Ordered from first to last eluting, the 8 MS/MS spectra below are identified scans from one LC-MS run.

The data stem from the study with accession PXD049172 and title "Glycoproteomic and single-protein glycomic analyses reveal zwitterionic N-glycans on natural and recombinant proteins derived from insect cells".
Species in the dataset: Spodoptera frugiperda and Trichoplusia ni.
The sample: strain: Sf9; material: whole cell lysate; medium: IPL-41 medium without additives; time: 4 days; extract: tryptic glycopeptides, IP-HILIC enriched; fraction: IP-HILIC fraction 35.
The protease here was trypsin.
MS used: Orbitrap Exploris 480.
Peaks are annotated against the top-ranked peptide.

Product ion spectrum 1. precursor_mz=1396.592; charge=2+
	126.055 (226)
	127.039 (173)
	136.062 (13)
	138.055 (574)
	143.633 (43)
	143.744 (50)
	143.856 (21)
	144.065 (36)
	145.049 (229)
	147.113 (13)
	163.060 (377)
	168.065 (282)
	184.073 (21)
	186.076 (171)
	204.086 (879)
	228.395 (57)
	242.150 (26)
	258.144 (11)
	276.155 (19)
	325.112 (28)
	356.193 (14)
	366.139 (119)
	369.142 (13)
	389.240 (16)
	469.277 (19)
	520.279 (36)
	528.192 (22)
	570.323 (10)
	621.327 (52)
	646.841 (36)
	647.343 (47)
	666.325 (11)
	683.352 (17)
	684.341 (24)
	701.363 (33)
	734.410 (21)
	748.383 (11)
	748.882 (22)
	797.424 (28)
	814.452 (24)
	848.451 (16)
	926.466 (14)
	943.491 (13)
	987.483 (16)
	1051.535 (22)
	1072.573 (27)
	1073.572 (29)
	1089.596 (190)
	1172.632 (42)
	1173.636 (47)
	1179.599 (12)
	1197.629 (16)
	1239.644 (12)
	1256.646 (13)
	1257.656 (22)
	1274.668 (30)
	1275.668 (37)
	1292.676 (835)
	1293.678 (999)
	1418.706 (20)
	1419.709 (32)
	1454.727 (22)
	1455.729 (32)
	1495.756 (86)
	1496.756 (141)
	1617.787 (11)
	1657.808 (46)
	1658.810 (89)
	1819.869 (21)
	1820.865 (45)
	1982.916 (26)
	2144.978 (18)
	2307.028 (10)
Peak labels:
  147.113 y1+
  276.155 y2+
  389.240 y3+
  520.279 y4+
  621.327 y5+
  734.410 y6+
  848.451 y7+
  242.150 b2+
  356.193 b3+
  469.277 b4+
  570.323 b5+
  701.363 b6+
  814.452 b7+
  943.491 b8+
  258.144 y2-H2O+
  683.352 b6-H2O+
  684.341 b6-NH3+
  797.424 b7-NH3+
  926.466 b8-NH3+
  138.055 oxonium HexNAc fragment
  144.065 oxonium HexNAc fragment
  168.065 oxonium HexNAc-2H2O
  186.076 oxonium HexNAc-H2O
  204.086 oxonium HexNAc
  366.139 oxonium HexHexNAc
  528.192 oxonium Hex2HexNAc
  646.841 Y1++
  748.383 Y2++
  1089.596 Y0+
  1292.676 Y1+
  1495.756 Y2+
  1657.808 Y3+
  1819.869 Y4+
  647.343 Y1++ isotope
  1293.678 Y1+ isotope
  1496.756 Y2+ isotope
  1658.810 Y3+ isotope
  1820.865 Y4+ isotope
Candidates, best first:
  IQN[Glycan:HexNAc2Hex8]LTMIEK 0.90
Calculated mass: 2791.1713 Da
Share of listed intensity explained: 74%

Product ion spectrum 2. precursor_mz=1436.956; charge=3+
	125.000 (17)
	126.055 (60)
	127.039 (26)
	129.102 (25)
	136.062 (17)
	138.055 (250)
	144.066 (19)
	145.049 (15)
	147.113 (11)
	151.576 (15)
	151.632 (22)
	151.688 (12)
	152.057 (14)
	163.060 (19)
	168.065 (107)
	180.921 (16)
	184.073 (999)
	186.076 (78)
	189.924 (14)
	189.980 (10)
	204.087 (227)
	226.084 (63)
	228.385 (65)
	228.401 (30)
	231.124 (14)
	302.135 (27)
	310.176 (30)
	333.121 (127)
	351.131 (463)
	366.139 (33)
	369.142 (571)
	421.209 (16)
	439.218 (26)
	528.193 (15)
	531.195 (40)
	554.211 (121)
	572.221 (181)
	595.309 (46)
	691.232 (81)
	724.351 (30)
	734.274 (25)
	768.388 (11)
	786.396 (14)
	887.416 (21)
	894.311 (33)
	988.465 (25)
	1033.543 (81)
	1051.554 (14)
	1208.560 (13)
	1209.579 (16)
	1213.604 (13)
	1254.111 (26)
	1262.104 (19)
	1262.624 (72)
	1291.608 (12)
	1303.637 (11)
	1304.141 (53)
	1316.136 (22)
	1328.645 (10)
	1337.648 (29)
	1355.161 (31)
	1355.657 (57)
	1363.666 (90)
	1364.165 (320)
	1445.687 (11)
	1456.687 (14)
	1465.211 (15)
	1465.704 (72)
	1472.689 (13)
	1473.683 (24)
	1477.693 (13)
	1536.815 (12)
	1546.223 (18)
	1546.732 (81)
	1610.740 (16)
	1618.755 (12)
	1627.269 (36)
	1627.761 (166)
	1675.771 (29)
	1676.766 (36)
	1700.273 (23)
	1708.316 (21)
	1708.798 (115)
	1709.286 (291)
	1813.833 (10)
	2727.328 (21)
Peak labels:
  147.113 y1+
  310.176 y2+
  439.218 y3+
  595.309 y5+
  724.351 y6+
  887.416 y7+
  988.465 y8+
  1472.689 y13+
  302.135 b3+
  786.396 b8+
  1051.554 b10+
  768.388 b15++
  129.102 y1-H2O+
  421.209 y3-H2O+
  1033.543 b10-H2O+
  138.055 oxonium HexNAc fragment
  144.066 oxonium HexNAc fragment
  168.065 oxonium HexNAc-2H2O
  186.076 oxonium HexNAc-H2O
  204.087 oxonium HexNAc
  366.139 oxonium HexHexNAc
  528.193 oxonium Hex2HexNAc
  1363.666 Y1++
  1465.211 Y2++
  1546.223 Y3++
  1364.165 Y1++ isotope
  1465.704 Y2++ isotope
  1473.683 y13+ isotope
  1546.732 Y3++ isotope
Candidates, best first:
  SVDITNGVKHPN[Glycan:HexNAc4Hex6]SSVTYEGVEYK isolated at M+1 0.90
Calculated mass: 4306.8633 Da
Share of listed intensity explained: 29%

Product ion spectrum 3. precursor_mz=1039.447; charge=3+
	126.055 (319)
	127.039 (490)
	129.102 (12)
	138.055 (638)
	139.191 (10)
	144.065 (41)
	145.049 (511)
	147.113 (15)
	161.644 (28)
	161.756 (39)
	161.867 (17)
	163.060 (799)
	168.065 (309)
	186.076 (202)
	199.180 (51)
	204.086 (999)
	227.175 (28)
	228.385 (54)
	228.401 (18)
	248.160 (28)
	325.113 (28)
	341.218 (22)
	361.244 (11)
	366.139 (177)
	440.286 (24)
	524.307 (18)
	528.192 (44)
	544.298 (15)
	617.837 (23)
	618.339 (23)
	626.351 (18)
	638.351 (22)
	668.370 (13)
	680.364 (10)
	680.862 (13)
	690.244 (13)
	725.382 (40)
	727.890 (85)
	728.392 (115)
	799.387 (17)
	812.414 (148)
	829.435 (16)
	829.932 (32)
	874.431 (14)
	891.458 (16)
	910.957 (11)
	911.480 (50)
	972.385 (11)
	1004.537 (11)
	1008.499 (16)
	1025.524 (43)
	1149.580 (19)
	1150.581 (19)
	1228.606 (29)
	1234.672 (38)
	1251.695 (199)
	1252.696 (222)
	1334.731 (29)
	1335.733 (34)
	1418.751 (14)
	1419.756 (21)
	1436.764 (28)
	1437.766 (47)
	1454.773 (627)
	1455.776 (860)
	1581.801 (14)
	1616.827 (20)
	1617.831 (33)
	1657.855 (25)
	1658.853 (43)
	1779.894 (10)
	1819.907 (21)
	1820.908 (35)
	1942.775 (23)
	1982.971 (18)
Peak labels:
  147.113 y1+
  248.160 y2+
  361.244 y3+
  524.307 y4+
  638.351 y5+
  725.382 y6+
  812.414 y7+
  911.480 y8+
  1025.524 y9+
  227.175 b2+
  341.218 b3+
  440.286 b4+
  728.392 b7+
  891.458 b8+
  1004.537 b9+
  129.102 y1-H2O+
  1008.499 y9-NH3+
  874.431 b8-NH3+
  199.180 a2+
  138.055 oxonium HexNAc fragment
  144.065 oxonium HexNAc fragment
  168.065 oxonium HexNAc-2H2O
  186.076 oxonium HexNAc-H2O
  204.086 oxonium HexNAc
  366.139 oxonium HexHexNAc
  528.192 oxonium Hex2HexNAc
  626.351 Y0++
  727.890 Y1++
  829.435 Y2++
  1251.695 Y0+
  1454.773 Y1+
  1657.855 Y2+
  1819.907 Y3+
  1252.696 Y0+ isotope
  1455.776 Y1+ isotope
  1658.853 Y2+ isotope
  1820.908 Y3+ isotope
Candidates, best first:
  LLN[Glycan:HexNAc2Hex9]VSSNYLTK 0.90
Calculated mass: 3115.3212 Da
Share of listed intensity explained: 64%

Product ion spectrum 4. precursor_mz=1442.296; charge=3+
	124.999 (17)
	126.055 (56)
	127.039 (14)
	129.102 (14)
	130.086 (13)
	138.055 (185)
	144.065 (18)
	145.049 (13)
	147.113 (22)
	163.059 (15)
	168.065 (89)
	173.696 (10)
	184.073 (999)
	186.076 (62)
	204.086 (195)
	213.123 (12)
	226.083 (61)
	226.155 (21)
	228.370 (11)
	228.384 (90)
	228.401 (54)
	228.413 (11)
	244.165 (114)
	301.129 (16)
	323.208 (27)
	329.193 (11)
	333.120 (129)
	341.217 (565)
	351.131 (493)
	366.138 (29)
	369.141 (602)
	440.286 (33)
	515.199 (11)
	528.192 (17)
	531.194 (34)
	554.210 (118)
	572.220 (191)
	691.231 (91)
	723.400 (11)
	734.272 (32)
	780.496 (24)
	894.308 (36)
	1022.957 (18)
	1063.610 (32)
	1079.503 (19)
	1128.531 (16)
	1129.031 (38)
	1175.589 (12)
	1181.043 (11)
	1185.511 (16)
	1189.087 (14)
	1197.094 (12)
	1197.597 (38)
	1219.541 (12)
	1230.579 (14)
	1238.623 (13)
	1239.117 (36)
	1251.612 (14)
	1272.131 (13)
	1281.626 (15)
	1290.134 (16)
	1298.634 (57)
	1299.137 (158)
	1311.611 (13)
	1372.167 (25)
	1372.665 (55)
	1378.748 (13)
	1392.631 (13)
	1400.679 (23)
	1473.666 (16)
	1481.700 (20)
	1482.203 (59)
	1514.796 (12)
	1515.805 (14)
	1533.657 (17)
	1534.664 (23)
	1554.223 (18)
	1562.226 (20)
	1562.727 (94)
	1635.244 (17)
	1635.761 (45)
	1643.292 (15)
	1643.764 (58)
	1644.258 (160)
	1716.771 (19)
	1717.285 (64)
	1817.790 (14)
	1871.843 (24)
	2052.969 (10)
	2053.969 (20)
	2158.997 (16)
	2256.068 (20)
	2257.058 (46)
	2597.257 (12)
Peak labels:
  147.113 y1+
  244.165 y2+
  341.217 y3+
  440.286 y4+
  780.496 y7+
  1063.610 y10+
  1514.796 y14+
  301.129 b2+
  2052.969 b18+
  129.102 y1-H2O+
  130.086 y1-NH3+
  226.155 y2-H2O+
  323.208 y3-H2O+
  138.055 oxonium HexNAc fragment
  144.065 oxonium HexNAc fragment
  168.065 oxonium HexNAc-2H2O
  186.076 oxonium HexNAc-H2O
  204.086 oxonium HexNAc
  366.138 oxonium HexHexNAc
  528.192 oxonium Hex2HexNAc
  1197.094 Y0++
  1298.634 Y1++
  1562.226 Y4++
  1299.137 Y1++ isotope
  1515.805 y14+ isotope
  2053.969 b18+ isotope
Candidates, best first:
  HYTNYSLHNAEPADNLLVPPK with an N-glycan of about 1931 Da, composition not settled, taking the precursor as the M+1 isotope peak 0.90

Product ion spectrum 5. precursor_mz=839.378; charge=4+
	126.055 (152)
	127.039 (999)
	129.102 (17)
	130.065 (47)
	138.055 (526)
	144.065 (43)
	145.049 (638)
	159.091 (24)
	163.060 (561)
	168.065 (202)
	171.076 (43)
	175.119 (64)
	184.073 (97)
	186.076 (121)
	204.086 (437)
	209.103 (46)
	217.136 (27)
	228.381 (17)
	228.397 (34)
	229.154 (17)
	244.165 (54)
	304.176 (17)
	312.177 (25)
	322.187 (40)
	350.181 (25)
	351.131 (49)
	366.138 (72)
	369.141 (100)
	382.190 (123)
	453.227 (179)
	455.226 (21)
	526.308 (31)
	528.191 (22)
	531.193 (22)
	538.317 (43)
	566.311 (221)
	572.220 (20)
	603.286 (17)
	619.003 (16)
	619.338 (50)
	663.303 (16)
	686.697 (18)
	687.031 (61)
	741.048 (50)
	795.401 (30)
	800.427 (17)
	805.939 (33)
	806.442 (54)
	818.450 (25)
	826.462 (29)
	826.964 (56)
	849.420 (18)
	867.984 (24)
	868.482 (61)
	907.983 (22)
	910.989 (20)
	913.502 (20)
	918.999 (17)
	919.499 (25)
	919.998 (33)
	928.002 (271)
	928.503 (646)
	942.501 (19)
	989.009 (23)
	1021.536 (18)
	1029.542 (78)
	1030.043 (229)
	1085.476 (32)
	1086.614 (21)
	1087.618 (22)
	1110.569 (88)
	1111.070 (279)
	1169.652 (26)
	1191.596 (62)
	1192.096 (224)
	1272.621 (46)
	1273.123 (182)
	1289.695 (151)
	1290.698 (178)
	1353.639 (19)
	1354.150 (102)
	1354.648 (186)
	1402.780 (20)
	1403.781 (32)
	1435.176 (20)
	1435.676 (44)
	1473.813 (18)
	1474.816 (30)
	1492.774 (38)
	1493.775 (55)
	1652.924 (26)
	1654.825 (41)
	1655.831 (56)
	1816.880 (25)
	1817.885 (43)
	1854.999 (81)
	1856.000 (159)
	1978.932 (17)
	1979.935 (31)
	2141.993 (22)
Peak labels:
  175.119 y1+
  312.177 y2+
  526.308 y4+
  1086.614 y9+
  382.190 b3+
  453.227 b4+
  566.311 b5+
  800.427 b7+
  913.502 b8+
  217.136 a2+
  538.317 a5+
  138.055 oxonium HexNAc fragment
  144.065 oxonium HexNAc fragment
  168.065 oxonium HexNAc-2H2O
  186.076 oxonium HexNAc-H2O
  204.086 oxonium HexNAc
  366.138 oxonium HexHexNAc
  528.191 oxonium Hex2HexNAc
  619.003 Y1+++
  686.697 Y2+++
  826.462 Y0++
  928.002 Y1++
  1029.542 Y2++
  1110.569 Y3++
  1191.596 Y4++
  1272.621 Y5++
  1854.999 Y1+
  322.187 int(LHA)
  826.964 Y0++ isotope
  1087.618 y9+ isotope
  1856.000 Y1+ isotope
Candidates, best first:
  MLHALPHIN[Glycan:HexNAc2Hex8]VTLHR 0.90
Calculated mass: 3353.4954 Da
Share of listed intensity explained: 33%

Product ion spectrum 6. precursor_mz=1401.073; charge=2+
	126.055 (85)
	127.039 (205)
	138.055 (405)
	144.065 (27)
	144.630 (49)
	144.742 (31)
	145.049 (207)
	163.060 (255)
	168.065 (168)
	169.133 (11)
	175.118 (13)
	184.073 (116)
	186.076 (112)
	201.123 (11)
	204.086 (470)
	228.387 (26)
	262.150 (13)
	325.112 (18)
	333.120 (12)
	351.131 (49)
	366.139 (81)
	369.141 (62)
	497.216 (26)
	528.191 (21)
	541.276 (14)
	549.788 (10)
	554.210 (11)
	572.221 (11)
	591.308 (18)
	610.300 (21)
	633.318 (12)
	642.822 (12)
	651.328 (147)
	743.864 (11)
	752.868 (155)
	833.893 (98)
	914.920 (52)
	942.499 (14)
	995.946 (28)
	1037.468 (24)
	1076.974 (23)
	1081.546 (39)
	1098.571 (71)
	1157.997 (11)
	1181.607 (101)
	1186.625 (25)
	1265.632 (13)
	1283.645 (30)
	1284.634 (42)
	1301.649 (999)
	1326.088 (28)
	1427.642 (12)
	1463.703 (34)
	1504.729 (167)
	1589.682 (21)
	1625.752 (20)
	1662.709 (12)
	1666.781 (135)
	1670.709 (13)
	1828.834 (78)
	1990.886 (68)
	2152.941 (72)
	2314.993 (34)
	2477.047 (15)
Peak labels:
  175.118 y1+
  262.150 y2+
  497.216 b4+
  610.300 b5+
  201.123 a2+
  138.055 oxonium HexNAc fragment
  144.065 oxonium HexNAc fragment
  168.065 oxonium HexNAc-2H2O
  186.076 oxonium HexNAc-H2O
  204.086 oxonium HexNAc
  366.139 oxonium HexHexNAc
  528.191 oxonium Hex2HexNAc
  549.788 Y0++
  651.328 Y1++
  752.868 Y2++
  833.893 Y3++
  914.920 Y4++
  995.946 Y5++
  1098.571 Y0+
  1301.649 Y1+
  1504.729 Y2+
  1666.781 Y3+
  1828.834 Y4+
  1990.886 Y5+
Candidates, best first:
  DLMHLN[Glycan:HexNAc2Hex8]LSR 0.90
Calculated mass: 2800.1465 Da
Share of listed intensity explained: 65%

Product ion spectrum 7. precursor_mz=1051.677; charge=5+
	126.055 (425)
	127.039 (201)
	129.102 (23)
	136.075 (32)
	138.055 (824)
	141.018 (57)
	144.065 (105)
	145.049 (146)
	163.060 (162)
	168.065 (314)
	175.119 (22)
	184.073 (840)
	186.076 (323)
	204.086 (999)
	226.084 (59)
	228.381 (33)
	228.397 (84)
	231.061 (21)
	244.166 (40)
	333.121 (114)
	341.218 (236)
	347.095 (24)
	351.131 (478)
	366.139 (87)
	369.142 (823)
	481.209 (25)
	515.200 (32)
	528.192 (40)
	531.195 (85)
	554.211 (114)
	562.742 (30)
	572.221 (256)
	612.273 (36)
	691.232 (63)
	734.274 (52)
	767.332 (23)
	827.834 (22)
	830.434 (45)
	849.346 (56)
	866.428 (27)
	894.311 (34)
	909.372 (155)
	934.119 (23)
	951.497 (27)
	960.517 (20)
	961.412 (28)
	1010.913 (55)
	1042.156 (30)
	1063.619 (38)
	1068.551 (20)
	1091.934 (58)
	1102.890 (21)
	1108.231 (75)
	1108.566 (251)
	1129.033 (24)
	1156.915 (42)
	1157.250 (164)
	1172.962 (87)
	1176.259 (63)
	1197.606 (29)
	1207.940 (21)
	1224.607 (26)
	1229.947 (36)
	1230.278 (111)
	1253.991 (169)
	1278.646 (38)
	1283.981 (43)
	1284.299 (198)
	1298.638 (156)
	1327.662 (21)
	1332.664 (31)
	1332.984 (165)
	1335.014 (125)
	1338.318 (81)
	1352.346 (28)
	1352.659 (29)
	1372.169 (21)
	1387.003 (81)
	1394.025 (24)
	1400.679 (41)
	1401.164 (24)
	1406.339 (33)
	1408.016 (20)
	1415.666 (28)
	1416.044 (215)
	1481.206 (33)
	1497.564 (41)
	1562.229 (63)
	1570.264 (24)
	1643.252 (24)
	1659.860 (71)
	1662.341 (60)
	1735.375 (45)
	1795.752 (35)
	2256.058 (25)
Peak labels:
  175.119 y1+
  231.061 b2+
  767.332 b7+
  961.412 b9+
  481.209 b9++
  562.742 b10++
  612.273 b11++
  138.055 oxonium HexNAc fragment
  144.065 oxonium HexNAc fragment
  168.065 oxonium HexNAc-2H2O
  186.076 oxonium HexNAc-H2O
  204.086 oxonium HexNAc
  366.139 oxonium HexHexNAc
  528.192 oxonium Hex2HexNAc
  1108.231 Y1+++
  1156.915 Y1+Fuc+++
  1224.607 Y2+Fuc+++
  1229.947 Y3+++
  136.075 Y immonium
  1108.566 Y1+++ isotope
  1157.250 Y1+Fuc+++ isotope
  1230.278 Y3+++ isotope
Candidates, best first:
  DDASIQHGHYVVAGVPARN[Glycan:HexNAc5Hex6Fuc1]SSTNTLLAVAR isolated at M+1 0.90
Calculated mass: 5252.3625 Da
Share of listed intensity explained: 33%

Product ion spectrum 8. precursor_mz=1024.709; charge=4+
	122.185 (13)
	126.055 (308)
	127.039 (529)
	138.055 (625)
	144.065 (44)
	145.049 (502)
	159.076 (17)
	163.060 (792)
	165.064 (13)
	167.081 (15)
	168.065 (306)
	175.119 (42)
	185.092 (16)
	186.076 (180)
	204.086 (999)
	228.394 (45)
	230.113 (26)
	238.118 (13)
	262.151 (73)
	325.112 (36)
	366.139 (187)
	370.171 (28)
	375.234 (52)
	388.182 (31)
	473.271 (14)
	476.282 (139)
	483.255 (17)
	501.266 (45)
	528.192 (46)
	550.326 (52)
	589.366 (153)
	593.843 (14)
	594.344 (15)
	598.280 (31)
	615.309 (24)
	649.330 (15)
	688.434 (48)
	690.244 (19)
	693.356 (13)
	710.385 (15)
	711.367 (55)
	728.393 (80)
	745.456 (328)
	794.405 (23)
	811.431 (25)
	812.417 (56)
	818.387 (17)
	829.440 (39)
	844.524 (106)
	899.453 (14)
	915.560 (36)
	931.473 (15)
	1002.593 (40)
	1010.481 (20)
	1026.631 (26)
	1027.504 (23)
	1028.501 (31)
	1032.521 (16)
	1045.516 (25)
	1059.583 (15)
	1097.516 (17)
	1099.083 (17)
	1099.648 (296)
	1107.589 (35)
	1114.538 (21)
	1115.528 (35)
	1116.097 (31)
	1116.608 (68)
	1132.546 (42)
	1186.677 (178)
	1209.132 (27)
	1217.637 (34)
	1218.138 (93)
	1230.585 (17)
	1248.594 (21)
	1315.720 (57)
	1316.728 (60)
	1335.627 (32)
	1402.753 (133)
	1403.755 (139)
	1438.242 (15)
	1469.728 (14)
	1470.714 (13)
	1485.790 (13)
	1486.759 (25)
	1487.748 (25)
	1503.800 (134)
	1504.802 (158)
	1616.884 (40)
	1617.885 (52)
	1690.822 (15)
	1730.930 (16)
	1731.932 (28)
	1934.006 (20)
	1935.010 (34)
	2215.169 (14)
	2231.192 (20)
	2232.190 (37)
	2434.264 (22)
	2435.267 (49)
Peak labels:
  175.119 y1+
  262.151 y2+
  375.234 y3+
  476.282 y4+
  589.366 y5+
  688.434 y6+
  745.456 y7+
  844.524 y8+
  915.560 y9+
  1002.593 y10+
  1099.648 y11+
  550.326 y11++
  1186.677 y12+
  593.843 y12++
  1315.720 y13+
  1402.753 y14+
  1503.800 y15+
  1616.884 y16+
  1730.930 y17+
  159.076 b2+
  388.182 b4+
  501.266 b5+
  615.309 b6+
  728.393 b7+
  829.440 b8+
  1045.516 b10+
  1132.546 b11+
  1485.790 y15-H2O+
  370.171 b4-H2O+
  483.255 b5-H2O+
  598.280 b6-NH3+
  710.385 b7-H2O+
  711.367 b7-NH3+
  811.431 b8-H2O+
  812.417 b8-NH3+
  899.453 b9-NH3+
  1027.504 b10-H2O+
  1114.538 b11-H2O+
  1115.528 b11-NH3+
  473.271 a5+
  138.055 oxonium HexNAc fragment
  144.065 oxonium HexNAc fragment
  168.065 oxonium HexNAc-2H2O
  186.076 oxonium HexNAc-H2O
  204.086 oxonium HexNAc
  366.139 oxonium HexHexNAc
  528.192 oxonium Hex2HexNAc
  1116.097 Y0++
  1217.637 Y1++
  2231.192 Y0+
  2434.264 Y1+
  167.081 int(SP-H2O)
  185.092 int(SP)
  230.113 int(TQ)
  594.344 y12++ isotope
  1116.608 Y0++ isotope
  1218.138 Y1++ isotope
  1316.728 y13+ isotope
  1403.755 y14+ isotope
  1504.802 y15+ isotope
  1617.885 y16+ isotope
  1731.932 y17+ isotope
  2232.190 Y0+ isotope
  2435.267 Y1+ isotope
Candidates, best first:
  SATQLN[Glycan:HexNAc2Hex9]LTSESPSAVGVLTLSR 0.90
Calculated mass: 4094.8147 Da
Share of listed intensity explained: 68%